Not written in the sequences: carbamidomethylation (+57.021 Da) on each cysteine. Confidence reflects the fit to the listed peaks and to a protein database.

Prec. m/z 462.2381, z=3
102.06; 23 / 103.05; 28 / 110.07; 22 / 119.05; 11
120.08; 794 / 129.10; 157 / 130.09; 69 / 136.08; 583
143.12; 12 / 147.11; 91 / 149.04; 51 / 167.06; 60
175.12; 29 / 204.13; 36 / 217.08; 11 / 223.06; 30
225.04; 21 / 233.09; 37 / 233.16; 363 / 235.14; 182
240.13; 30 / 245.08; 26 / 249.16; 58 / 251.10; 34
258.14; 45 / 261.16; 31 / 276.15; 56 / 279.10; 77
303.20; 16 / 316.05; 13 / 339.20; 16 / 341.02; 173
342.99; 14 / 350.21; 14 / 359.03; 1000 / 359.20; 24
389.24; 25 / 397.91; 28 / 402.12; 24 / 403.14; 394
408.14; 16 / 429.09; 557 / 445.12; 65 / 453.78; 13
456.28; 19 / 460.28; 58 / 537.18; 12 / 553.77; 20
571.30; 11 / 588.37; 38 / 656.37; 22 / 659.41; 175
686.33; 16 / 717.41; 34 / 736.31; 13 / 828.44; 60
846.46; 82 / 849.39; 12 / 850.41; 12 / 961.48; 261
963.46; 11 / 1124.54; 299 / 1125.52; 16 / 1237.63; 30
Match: FIYDEEKALEK (prob. 99%)
PTMs: none
Chemical formula: C64H97N13O21
Calculated mass: 1383.6922 Da
Error: +0.2 ppm
Cleavages seen: 10 of 10
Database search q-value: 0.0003
Measured neutral mass: 1383.692 Da
Order not shown by the fragments: none
Interpreted peaks:
ion	m/z
y1	147.11
y2	276.15
y3	389.24
y4	460.28
y5	588.37
y6	717.41
y6^2	359.20
y7	846.46
y8	961.48
y9	1124.54
y10	1237.63
b2	261.16
y1-18	129.10
y1-17	130.09
y2-18	258.14
y6-18^2	350.21
y7-18	828.44
y9-18^2	553.77
a2	233.16
int(DE-28)	217.08
int(DE)	245.08
int(YD-28)	251.10
int(YD)	279.10
int(YDE)	408.14
int(YDEE)	537.18
immonium E	102.06
immonium F	120.08
immonium Y	136.08

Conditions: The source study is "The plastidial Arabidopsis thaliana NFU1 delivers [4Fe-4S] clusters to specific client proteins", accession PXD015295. The sample is from Arabidopsis thaliana. The sample: material: seedlings; time: 14 days; extract: anti-GFP co-immunoprecipitate. Cleavage enzyme: trypsin. Instrument for these spectra: Q Exactive. Charge deconvolution was applied to those fragments whose charge was readable.